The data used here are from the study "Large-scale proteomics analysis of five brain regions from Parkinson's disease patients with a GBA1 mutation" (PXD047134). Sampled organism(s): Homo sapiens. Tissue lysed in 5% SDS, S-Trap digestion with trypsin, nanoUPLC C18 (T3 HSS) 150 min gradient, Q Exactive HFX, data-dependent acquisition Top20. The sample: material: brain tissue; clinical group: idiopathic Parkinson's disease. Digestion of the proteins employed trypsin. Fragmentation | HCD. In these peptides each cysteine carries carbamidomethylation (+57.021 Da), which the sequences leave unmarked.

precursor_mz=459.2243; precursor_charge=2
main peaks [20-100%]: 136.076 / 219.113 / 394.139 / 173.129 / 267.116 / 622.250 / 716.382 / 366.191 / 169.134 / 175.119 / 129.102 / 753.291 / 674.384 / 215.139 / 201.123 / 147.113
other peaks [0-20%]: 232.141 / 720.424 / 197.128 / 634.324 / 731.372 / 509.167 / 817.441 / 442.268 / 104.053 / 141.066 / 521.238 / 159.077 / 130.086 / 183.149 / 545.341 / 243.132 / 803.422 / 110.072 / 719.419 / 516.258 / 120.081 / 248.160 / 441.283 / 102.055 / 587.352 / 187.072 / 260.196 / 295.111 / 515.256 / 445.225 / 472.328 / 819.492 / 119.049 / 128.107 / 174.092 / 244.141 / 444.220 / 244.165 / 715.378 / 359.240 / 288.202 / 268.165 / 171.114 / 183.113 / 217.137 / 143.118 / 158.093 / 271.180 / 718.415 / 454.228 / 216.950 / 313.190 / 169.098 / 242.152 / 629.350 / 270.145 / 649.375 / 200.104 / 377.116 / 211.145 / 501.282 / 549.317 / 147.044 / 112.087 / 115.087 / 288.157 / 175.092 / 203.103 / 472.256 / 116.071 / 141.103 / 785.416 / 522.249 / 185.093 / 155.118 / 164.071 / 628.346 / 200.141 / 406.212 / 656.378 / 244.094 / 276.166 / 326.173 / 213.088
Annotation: [(147.113, "y1 +K"), (406.212, "y3 +QM"), (521.238, "y4 +D"), (634.324, "y5 +L"), (731.372, "y6 +P"), (366.191, "y6^2"), (187.072, "b2 +AD"), (129.102, "y1-H2O"), (130.086, "y1-NH3"), (159.077, "a2"), (104.053, "Imm-M")]
Interpretation: ADPLDQMK
Probability correct: 0.75
Alternative assignments: none of these (confidence 0.25)
Observed mass: 916.434 Da